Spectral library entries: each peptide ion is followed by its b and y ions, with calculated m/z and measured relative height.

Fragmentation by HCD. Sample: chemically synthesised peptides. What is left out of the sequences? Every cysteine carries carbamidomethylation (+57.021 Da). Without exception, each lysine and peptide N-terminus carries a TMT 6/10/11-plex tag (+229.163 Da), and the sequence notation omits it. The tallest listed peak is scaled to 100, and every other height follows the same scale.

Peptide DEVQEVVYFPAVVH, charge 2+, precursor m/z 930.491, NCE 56
156.077	100	y1
255.145	7	y2
345.197	51	b1
474.240	82	b2
573.308	43	b3
701.367	34	b4
830.409	28	b5
929.478	5	b6

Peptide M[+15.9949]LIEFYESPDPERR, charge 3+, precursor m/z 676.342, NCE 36
166.114	18	y2^2+
175.119	13	y1
279.161	100	y4^2+
331.220	4	y2
377.206	1	b1
385.201	5	y6^2+
428.717	17	y7^2+
490.290	3	b2
557.315	14	y4
603.374	3	b3
648.304	4	y10^2+
712.826	2	y11^2+
732.416	8	b4
769.395	4	y6
825.910	2	y13^2+
856.427	3	y7
879.485	6	b5
985.470	1	y8
1042.548	2	b6
1171.591	2	b7
1470.702	1	b10

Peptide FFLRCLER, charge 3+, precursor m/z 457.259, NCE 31
175.119	80	y1
209.126	1	y3^2+
289.142	6	y4^2+
304.162	16	y2
367.192	3	y5^2+
377.239	31	b1
397.250	25	b4^2+
417.246	22	y3
423.734	5	y6^2+
477.265	23	b5^2+
497.269	15	y7^2+
524.307	73	b2
533.807	23	b6^2+
577.276	59	y4
598.328	100	b7^2+
637.391	20	b3

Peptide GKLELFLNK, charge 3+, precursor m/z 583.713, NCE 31
287.192	2	b1
302.205	2	y3^2+
322.728	8	b2^2+
375.739	3	y4^2+
376.276	18	y1
379.270	13	b3^2+
443.792	100	b4^2+
490.319	57	y2
500.334	78	b5^2+
573.868	100	b6^2+
603.403	51	y3
630.410	56	b7^2+
687.431	20	b8^2+
731.974	5	y8^2+
750.471	40	y4
863.555	34	y5
886.576	8	b4
992.598	8	y6
999.660	6	b5
1105.682	4	y7
1146.729	7	b6
1259.813	4	b7

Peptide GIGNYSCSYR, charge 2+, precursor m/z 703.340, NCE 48
175.119	68	y1
287.192	52	b1
338.182	13	y2
400.276	25	b2
425.214	8	y3
457.297	23	b3
571.340	100	b4
585.245	6	y4
672.277	7	y5
734.403	19	b5
821.435	7	b6
835.340	7	y6
1006.405	5	y8

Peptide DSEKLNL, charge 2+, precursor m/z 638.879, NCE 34
246.145	3	y2
345.197	59	b1
432.229	12	b2
459.768	49	b4^2+
516.310	51	b5^2+
561.272	28	b3
573.332	100	b6^2+
716.487	14	y4
845.529	5	y5
918.530	2	b4
932.561	19	y6
1031.614	2	b5

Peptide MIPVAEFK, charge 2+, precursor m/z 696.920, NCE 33
361.211	62	b1
362.216	2	y4^2+
376.276	62	y1
460.276	4	y6^2+
474.295	77	b2
516.818	2	y7^2+
523.344	17	y2
652.387	9	y3
670.416	7	b4
723.424	15	y4
741.453	3	b5
822.492	8	y5
870.496	8	b6
919.545	100	y6
1017.564	3	b7
1032.629	13	y7